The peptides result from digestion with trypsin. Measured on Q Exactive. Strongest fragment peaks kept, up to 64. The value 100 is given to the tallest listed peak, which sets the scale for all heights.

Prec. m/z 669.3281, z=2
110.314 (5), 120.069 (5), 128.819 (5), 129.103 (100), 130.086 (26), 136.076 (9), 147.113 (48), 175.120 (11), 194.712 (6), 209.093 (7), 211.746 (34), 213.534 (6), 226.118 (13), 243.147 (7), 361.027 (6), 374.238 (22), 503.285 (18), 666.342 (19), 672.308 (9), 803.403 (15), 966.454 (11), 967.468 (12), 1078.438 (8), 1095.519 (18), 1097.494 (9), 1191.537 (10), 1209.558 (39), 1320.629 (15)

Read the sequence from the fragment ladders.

Precursor: m/z 669.3281; charge: 2+; neutral mass: 1336.642 Da.

y series | from C-terminus | start H2O + H+ (19.018):
y1 147.113: +128.095 = K
y? 374.238: +227.125 = possibly A + R, or L/I + N, or Q + V (order not shown)
y? 503.285: +129.047 = E
y? 666.342: +163.057 = Y
y? 803.403: +137.061 = H
y? 966.454: +163.051 = Y
y? 1209.558: +243.104 = possibly D + K, or D + Q, or E + N, or G + W (order not shown)
Between the last y ion and the whole peptide (MH+): 128.09 = K

With a proton (1.007) as the starting point, the b ladder from the N-terminus reads:
b2 243.147: +242.140 = possibly E + L/I, or K + N (order not shown)
b? 672.308: +429.161 = a gap (residues unknown)
b? 1078.438: +406.130 = a gap (residues unknown)
b? 1191.537: +113.099 = L/I
Step from the final b ion to the whole peptide (MH+ - H2O): 128.10 = K

Given the precursor mass, the b ion at 243.147 and the y ion at 1209.558 break bonds that are 114.05 apart: N
Given the precursor mass, the b ion at 243.147 and the y ion at 966.454 break bonds that are 129.06 apart: E
Given the precursor mass, the b ion at 1078.438 and the y ion at 374.238 break bonds that are 114.02 apart: a gap (residues unknown)

Putting the steps together: KNEYHYE(114.02 Da)LK. This is not a full sequence. Each L may be isoleucine.

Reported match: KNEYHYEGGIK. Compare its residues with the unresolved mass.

GG accounts for the 114.02 gap (calc. 114.043).
The whole peptide comes to 1336.641 Da, against 1336.642 measured.

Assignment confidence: firm
Fragment assignments: 147.113 -> y1 | 374.238 -> y4 | 503.285 -> y5 | 666.342 -> y6 | 803.403 -> y7 | 966.454 -> y8 | 1095.519 -> y9 | 1209.558 -> y10 | 243.147 -> b2 | 672.308 -> b5 | 1078.438 -> b9 | 1191.537 -> b10 | 129.103 -> y1-H2O | 130.086 -> y1-NH3 | 226.118 -> b2-NH3 | 136.076 -> imm(Y)